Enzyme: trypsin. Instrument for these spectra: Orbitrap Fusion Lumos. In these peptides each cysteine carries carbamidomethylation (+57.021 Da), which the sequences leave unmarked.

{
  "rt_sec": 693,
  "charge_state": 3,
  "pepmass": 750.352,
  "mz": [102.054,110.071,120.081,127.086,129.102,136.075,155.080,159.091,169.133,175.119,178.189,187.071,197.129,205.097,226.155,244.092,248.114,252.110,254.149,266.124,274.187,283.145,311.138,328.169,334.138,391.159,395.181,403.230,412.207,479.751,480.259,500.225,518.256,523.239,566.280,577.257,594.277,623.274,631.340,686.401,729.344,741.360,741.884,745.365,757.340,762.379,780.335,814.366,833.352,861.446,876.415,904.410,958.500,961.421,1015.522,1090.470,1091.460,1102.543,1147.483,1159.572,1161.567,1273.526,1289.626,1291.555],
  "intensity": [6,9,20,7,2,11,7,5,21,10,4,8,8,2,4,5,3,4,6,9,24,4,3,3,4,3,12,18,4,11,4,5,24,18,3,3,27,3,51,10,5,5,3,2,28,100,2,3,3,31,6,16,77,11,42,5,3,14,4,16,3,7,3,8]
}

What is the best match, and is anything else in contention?
AWHQAYFGEGSGPVMLDEVR (99%)

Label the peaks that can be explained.
102.05,imm(E)
110.07,imm(H)
120.08,imm(F)
127.09,int. GP-CO
136.08,imm(Y)
155.08,int. GP
159.09,imm(W)
169.13,int. PV-CO
175.12,y1
187.07,int. GE
197.13,int. PV
205.10,int. FG
244.09,int. GEG
254.15,int. GPV
266.12,int. HQ
274.19,y2
283.15,int. YF-CO
311.14,int. YF
328.17,int. PVM
334.14,int. FGE
391.16,int. FGEG
395.18,b3
403.23,y3
479.75,y8++
500.23,int. HQAY
518.26,y4
523.24,b4
566.28,a5
577.26,b5-NH3
594.28,b5
631.34,y5
729.34,a6
757.34,b6
762.38,y6
861.45,y7
876.42,a7
904.41,b7
958.50,y8
961.42,b8
1015.52,y9
1090.47,b9
1102.54,y10
1147.48,b10
1159.57,y11
1273.53,b12-H2O
1291.56,b12

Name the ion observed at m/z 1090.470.
m/z 1090.470 is b9: the first 9 residues (AWHQAYFGE), charge 1+.

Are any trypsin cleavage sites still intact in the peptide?
None.

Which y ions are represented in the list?
y1, y2, y3, y4, y5, y6, y7, y8, y9, y10 and y11.